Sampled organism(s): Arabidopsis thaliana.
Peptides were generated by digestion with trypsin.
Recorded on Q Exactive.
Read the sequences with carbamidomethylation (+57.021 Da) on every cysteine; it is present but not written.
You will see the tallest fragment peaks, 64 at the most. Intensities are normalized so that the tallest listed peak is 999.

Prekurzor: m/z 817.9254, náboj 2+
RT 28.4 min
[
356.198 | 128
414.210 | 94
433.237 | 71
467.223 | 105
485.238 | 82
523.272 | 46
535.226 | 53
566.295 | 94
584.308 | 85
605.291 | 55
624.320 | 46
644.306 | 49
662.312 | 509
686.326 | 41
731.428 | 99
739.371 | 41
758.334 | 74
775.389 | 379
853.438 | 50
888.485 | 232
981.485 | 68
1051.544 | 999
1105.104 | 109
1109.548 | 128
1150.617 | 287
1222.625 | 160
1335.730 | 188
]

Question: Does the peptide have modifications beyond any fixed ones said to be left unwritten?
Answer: Nope.

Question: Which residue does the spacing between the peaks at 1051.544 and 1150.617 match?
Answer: The two peaks differ by 99.073; this matches valine (V), residue mass 99.068.

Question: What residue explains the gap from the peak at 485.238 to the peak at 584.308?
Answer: A difference of 99.070 is observed; it matches valine (V), residue mass 99.068.

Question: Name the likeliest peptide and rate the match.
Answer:
1. EINQVYIIGGDGTQK	confident, 99%

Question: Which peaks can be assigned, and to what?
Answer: 433.237: y4, 467.223: b4-H2O, 485.238: b4, 566.295: b5-H2O, 584.308: b5, 605.291: y6, 644.306: y7-H2O, 662.312: y7, 775.389: y8, 888.485: y9, 1051.544: y10, 1150.617: y11

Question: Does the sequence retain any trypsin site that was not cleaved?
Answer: The peptide contains none.